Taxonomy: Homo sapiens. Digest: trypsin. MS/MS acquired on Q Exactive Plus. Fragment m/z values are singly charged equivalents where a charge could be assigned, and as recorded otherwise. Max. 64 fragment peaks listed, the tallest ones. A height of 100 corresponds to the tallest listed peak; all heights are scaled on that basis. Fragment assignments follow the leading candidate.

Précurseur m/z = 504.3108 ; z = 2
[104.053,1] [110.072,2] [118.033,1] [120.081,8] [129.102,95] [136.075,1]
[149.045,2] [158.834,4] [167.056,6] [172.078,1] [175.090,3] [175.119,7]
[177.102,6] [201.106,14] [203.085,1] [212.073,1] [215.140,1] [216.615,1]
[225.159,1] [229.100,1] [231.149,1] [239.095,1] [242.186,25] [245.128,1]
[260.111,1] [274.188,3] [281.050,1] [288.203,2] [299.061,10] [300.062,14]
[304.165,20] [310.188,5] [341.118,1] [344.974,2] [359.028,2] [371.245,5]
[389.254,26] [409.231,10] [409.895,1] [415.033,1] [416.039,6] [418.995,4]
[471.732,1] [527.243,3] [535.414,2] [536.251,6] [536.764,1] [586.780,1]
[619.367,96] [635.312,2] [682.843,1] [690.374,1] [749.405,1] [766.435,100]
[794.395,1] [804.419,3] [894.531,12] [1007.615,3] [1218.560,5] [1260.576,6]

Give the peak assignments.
{"y1 +R": 175.12, "y3 +PH": 409.23, "y5 +PL": 619.37, "y5^2": 310.19, "y6 +F": 766.44, "y7 +K": 894.53, "b2 +IK": 242.19, "b3 +F": 389.25, "y6-17": 749.41, "b2-17": 225.16, "b3-18": 371.25, "p": 1007.62, "int FP": 245.13, "Imm-H": 110.07, "Imm-F": 120.08}

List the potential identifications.
IKFPLPHR (very strong, 99%)